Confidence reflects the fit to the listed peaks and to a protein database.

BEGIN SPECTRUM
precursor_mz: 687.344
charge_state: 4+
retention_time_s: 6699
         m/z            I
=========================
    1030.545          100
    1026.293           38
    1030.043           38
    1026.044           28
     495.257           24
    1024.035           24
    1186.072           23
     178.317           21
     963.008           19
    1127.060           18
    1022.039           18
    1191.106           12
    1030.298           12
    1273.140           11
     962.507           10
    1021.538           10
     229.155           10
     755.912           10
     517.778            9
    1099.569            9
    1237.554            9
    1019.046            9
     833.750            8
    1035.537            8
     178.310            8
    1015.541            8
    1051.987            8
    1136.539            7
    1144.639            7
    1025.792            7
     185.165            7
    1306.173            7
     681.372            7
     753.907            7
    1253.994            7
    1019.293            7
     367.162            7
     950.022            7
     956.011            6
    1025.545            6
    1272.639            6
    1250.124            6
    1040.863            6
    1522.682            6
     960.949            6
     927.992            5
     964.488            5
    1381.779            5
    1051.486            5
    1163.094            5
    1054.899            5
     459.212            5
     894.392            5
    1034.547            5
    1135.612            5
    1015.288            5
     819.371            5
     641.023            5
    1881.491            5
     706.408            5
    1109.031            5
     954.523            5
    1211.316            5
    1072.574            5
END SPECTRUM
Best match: EGYKEPC[Carbamidomethyl]GGLEDAVNEAKHLGVKVF
How sure: 90%
Mods: carbamidomethylation on C7
Chemical formula: C121H188N32O39S
Theoretical neutral mass: 2745.3432 Da
Explained intensity: 23%
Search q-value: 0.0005
Protein match: Collagen alpha-1(VI) chain (COL6A1, P12109)
Residues: 163-187
Neutral mass: 2745.347 Da
Residues whose order the peaks leave open: E1-G2, E5-E11, A13-V14, N15-H19, L20-G21, V24-F25
Interpreted peaks: 706.408 [y13^2], 755.912 [z14^2], 1127.060 [z21^2], 1191.106 [z22^2], 1272.639 [z23^2], 367.162 [c3], 495.257 [c4], 1237.554 [c11], 1522.682 [c14], 1051.486 [c19^2], 1136.539 [c21^2], 1186.072 [c22^2], 1250.124 [c23^2], 833.750 [c23^3], 1051.987 [c19^2 isotope], 1273.140 [z23^2 isotope]

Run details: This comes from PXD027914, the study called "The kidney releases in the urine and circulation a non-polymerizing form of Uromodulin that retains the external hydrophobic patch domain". Source species: Homo sapiens. Recorded for this sample: method: Orbitrap Fusion Lumos, chymotrypsin digest, EThcD. Protein cleavage by chymotrypsin. The fragmentation method was EThcD.